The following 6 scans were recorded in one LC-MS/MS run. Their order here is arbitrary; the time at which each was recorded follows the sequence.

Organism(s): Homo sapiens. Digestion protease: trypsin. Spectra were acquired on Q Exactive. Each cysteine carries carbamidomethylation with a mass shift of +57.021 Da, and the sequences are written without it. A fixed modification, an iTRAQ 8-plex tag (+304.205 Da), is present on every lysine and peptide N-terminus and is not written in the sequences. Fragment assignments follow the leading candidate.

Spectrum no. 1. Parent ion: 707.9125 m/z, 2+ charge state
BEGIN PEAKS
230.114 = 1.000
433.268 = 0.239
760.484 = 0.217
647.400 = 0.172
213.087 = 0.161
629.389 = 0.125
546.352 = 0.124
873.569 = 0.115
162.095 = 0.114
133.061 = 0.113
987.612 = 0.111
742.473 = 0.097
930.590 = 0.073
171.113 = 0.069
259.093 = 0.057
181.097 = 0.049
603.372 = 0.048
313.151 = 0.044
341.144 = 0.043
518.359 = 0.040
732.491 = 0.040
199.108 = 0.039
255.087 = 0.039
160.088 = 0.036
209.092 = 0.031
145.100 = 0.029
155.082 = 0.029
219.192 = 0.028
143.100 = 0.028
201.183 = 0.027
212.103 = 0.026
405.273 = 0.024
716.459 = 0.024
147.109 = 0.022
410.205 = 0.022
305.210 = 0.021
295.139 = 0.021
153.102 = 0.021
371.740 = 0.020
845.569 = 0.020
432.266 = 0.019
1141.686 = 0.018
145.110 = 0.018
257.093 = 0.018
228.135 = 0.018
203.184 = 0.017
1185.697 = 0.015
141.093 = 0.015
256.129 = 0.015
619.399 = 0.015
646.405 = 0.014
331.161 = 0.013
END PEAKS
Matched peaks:
mz,ion
230.114,y2
433.268,b1
760.484,b4
647.400,b3
213.087,y2-NH3
629.389,b3-H2O
546.352,b2
873.569,b5
133.061,y1
987.612,b7
742.473,b4-H2O
930.590,b6
171.113,internal LG
181.097,internal PT-H2O
313.151,y3-H2O
518.359,a2
732.491,a4
199.108,internal PT
155.082,internal GP
212.103,y2-H2O
405.273,a1
410.205,y4-H2O
305.210,tag ion
845.569,a5
228.135,internal LGG
1185.697,b9
256.129,internal GPT
619.399,a3
331.161,y3
Likeliest peptide: QLTLLGGPTPN 99%
RT (min): 66.6

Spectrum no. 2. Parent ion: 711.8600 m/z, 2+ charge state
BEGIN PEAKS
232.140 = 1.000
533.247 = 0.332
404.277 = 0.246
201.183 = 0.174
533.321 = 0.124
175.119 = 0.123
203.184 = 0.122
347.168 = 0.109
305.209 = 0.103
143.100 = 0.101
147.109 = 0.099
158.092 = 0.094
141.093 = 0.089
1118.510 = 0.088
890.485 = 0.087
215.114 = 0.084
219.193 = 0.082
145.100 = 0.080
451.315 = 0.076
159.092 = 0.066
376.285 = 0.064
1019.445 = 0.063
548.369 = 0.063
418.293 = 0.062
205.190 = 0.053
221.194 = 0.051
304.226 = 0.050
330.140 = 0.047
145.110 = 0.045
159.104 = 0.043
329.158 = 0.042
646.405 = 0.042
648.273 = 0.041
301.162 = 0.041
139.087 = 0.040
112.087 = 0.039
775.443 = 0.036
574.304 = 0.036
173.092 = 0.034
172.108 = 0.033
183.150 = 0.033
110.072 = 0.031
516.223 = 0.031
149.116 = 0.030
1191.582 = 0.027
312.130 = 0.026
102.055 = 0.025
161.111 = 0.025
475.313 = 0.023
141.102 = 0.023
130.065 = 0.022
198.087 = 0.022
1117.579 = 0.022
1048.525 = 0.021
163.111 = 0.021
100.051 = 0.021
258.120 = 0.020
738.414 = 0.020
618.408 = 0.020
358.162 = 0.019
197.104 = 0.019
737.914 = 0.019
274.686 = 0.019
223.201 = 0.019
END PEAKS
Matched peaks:
mz,ion
232.140,y2
533.247,y4
404.277,b1
533.321,b2
175.119,y1
347.168,y3
158.092,y1-NH3
890.485,b5
215.114,y2-NH3
159.092,W immonium
376.285,a1
1019.445,y8
330.140,y3-NH3
329.158,y3-H2O
646.405,b3
648.273,y5
112.087,R-NH3 immonium
775.443,b4
516.223,y4-NH3
1191.582,b7
102.055,E immonium
618.408,a3
358.162,internal LED
Likeliest peptide: VELEDWN(+0.98)GR 99%
RT (min): 45.2

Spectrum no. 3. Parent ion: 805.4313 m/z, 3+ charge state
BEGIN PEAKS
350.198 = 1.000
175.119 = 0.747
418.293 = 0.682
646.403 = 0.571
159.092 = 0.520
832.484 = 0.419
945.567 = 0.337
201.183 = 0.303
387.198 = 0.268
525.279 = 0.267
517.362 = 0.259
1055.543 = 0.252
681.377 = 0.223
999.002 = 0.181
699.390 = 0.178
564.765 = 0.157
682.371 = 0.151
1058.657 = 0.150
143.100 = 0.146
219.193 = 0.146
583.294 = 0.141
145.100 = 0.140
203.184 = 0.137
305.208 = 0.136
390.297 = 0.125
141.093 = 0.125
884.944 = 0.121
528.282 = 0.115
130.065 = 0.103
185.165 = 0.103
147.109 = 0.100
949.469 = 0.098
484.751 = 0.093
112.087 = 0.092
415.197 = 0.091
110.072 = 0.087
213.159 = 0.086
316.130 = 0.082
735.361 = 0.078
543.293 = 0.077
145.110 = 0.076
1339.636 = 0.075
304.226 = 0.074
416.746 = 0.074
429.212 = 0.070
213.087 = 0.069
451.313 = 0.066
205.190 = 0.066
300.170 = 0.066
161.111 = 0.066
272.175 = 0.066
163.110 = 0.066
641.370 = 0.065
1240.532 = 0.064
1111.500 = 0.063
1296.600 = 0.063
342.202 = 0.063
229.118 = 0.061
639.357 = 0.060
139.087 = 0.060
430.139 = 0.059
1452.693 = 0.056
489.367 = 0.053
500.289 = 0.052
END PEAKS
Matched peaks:
mz,ion
350.198,y6²⁺
175.119,y1
418.293,b1
646.403,b3
159.092,W immonium
832.484,b4
945.567,b5
387.198,y3
525.279,internal PDVGR
517.362,b2
681.377,y6-H2O
999.002,y17²⁺
699.390,y6
564.765,y10²⁺
682.371,y6-NH3
1058.657,b6
583.294,y5-NH3
390.297,a1
884.944,y15²⁺
528.282,internal VEWI
185.165,internal IV-CO
949.469,y16²⁺
484.751,y9²⁺
112.087,R-NH3 immonium
415.197,internal VEW
213.159,internal IV
316.130,internal EW
735.361,y13²⁺
543.293,y4
429.212,internal EWI
213.087,internal PD
300.170,internal WI
272.175,internal WI-CO
1240.532,y11-NH3
1111.500,y10-NH3
342.202,internal IVQ(+0.98)
229.118,internal VE
430.139,internal CGPD
1452.693,y13-NH3
489.367,a2
Likeliest peptide: LVEWIIVQ(+0.98)CGPDVGRPDR 99%
RT (min): 80.5

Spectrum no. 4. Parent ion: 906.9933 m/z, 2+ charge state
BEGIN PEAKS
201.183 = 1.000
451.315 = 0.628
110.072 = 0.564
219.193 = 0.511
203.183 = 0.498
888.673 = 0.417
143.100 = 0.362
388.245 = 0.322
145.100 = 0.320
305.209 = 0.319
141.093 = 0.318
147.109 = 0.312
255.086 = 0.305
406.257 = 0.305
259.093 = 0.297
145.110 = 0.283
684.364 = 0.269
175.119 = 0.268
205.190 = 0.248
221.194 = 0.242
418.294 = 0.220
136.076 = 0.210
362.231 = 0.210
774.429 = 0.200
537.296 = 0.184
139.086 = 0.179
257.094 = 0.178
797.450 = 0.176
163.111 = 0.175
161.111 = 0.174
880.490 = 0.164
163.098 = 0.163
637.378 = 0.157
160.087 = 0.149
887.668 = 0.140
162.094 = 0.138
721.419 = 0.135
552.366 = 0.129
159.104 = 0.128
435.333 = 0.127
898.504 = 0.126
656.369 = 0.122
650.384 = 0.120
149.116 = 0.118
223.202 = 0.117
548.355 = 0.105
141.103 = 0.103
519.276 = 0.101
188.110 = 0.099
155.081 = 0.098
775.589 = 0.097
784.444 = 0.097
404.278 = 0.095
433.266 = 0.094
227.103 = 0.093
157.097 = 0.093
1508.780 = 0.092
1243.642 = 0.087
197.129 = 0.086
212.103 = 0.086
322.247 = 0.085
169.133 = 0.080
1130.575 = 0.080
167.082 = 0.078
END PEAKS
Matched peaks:
mz,ion
451.315,y1
305.209,tag ion
406.257,b1
684.364,b3
537.296,b2
797.450,b4
880.490,b5-H2O
637.378,y3
656.369,a3
784.444,y4
Likeliest peptide: TMFLTMFGEK 99%
RT (min): 71.6

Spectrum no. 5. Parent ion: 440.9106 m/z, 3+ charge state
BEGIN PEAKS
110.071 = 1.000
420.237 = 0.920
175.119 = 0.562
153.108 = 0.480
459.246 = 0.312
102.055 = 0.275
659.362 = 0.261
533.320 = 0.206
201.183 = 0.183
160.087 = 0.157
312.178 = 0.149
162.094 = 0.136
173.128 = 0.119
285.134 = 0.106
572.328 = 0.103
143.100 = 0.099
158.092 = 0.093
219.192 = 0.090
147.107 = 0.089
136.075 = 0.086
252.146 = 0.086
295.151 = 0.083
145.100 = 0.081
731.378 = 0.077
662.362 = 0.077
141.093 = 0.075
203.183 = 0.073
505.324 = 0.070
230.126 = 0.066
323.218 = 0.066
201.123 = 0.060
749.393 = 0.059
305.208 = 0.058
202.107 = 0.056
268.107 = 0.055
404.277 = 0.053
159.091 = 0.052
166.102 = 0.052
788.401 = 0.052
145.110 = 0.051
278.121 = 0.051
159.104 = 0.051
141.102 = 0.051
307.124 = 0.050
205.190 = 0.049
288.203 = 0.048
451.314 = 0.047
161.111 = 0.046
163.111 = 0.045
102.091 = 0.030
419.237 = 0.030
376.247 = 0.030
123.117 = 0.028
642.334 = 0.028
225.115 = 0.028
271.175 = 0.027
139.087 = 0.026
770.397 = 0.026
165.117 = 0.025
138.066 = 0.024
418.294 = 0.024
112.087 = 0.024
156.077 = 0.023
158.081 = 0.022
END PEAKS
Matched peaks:
mz,ion
110.071,H immonium
420.237,b1
175.119,y1
459.246,y3
102.055,E immonium
659.362,y5
533.320,b2
312.178,y2
173.128,internal SL-CO
285.134,internal FH
572.328,y4
158.092,y1-NH3
295.151,y2-NH3
731.378,b4-H2O
662.362,b3
505.324,a2
230.126,y3²⁺
201.123,internal SL
749.393,b4
788.401,y6
642.334,y5-NH3
770.397,y6-H2O
112.087,R-NH3 immonium
Likeliest peptide: DLESLFHR 99%
RT (min): 55.2

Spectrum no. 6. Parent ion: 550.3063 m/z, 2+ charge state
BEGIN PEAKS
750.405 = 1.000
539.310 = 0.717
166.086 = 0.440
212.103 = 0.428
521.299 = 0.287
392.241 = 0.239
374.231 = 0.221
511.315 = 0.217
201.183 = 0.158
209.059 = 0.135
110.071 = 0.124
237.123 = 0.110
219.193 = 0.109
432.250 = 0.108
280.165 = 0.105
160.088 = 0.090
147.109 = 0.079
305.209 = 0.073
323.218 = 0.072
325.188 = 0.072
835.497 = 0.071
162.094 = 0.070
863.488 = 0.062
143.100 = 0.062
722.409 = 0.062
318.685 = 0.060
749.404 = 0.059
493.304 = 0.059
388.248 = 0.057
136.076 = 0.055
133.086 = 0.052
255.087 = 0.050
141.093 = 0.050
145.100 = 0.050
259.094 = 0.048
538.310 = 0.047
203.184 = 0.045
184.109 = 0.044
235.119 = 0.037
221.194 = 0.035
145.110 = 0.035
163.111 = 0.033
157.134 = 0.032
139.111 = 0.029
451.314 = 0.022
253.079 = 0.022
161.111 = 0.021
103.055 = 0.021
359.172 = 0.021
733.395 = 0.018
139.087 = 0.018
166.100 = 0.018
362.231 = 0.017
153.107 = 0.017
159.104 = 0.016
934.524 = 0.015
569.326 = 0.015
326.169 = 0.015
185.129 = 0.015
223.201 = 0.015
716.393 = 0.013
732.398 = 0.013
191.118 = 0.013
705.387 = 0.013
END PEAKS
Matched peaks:
mz,ion
750.405,b4
539.310,b2
166.086,y1
212.103,internal PN
521.299,b2-H2O
392.241,b1
511.315,a2
237.123,y2
305.209,tag ion
325.188,internal PNL
835.497,a5
863.488,b5
722.409,a4
184.109,internal PN-CO
157.134,internal LA-CO
359.172,internal FPN
934.524,b6
185.129,internal LA
732.398,b4-H2O
Likeliest peptide: SFPNLAF 95%
RT (min): 85.2